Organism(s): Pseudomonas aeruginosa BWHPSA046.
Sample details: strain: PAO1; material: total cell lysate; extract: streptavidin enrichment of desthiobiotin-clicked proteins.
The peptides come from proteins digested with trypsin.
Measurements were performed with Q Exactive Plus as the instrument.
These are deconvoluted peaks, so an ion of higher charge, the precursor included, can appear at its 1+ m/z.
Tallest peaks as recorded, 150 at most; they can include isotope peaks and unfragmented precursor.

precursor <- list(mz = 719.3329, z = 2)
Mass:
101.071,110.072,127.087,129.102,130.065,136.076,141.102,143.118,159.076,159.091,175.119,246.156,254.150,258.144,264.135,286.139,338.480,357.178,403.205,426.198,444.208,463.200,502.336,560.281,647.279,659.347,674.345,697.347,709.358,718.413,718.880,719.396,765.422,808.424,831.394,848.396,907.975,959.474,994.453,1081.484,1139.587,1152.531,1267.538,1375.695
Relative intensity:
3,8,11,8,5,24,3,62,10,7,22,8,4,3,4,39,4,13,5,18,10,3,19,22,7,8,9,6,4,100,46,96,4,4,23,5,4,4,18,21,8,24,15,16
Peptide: [+57.0215]-LDASYIAEDNNR (confidence 55%) or LD[+57.0215]ASYIAEDNNR (confidence 30%)
Source protein: Threonine--tRNA ligase (thrS, Q9I099); Observed mass: 1436.651 Da
Assignments for the first candidate: [(136.08, "Imm-Y"), (143.12, "a1"), (159.08, "internal-AS"), (175.12, "y1"), (258.14, "a2"), (286.14, "b2"), (357.18, "b3"), (403.21, "y3"), (426.20, "b4-18"), (444.21, "b4"), (647.28, "y5"), (831.39, "y7"), (994.45, "y8"), (1081.48, "y9"), (1152.53, "y10"), (1267.54, "y11")]